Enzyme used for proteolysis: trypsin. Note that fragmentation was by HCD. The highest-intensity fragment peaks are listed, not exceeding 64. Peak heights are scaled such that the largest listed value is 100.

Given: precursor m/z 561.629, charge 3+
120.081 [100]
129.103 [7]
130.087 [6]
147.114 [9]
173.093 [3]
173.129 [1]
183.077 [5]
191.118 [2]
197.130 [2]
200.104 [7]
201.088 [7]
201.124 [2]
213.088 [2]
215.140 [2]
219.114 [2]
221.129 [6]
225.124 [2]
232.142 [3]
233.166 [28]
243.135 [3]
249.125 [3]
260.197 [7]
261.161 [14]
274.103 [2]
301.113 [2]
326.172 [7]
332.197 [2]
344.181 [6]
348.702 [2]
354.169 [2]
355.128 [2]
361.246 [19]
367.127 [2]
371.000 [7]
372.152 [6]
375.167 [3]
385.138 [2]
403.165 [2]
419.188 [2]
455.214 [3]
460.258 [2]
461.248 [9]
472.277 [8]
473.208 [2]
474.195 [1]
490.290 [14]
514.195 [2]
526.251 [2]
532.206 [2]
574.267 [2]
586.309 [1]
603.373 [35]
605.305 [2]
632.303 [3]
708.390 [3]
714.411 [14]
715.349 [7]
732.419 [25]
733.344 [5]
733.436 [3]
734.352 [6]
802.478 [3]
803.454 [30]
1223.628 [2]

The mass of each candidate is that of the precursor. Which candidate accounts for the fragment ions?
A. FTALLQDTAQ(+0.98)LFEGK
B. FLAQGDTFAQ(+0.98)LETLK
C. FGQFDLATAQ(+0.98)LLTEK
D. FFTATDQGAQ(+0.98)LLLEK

Answer B: FLAQGDTFAQ(+0.98)LETLK.

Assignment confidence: 99%
Explained peaks: imm F at 120.081; y1-H2O at 129.103; y1-NH3 at 130.087; y1 at 147.114; AQ(+0.98)-CO internal at 173.093; FA-CO internal at 191.118; TL-H2O internal at 197.130; AQ internal at 200.104; AQ(+0.98) internal at 201.088; TL internal at 215.140; FA internal at 219.114; TF-CO internal at 221.129; a2 at 233.166; Q(+0.98)L internal at 243.135; TF internal at 249.125; y2 at 260.197; b2 at 261.161; GDT internal at 274.103; QGD internal at 301.113; LET-H2O internal at 326.172; b3 at 332.197; LET internal at 344.181; y3 at 361.246; AQGD internal at 372.152; b4 at 460.258; y4-H2O at 472.277; y4 at 490.290; y5 at 603.373; b6 at 632.303; y6-H2O at 714.411; b7-H2O at 715.349; y6 at 732.419; y7 at 803.454; y11 at 1223.628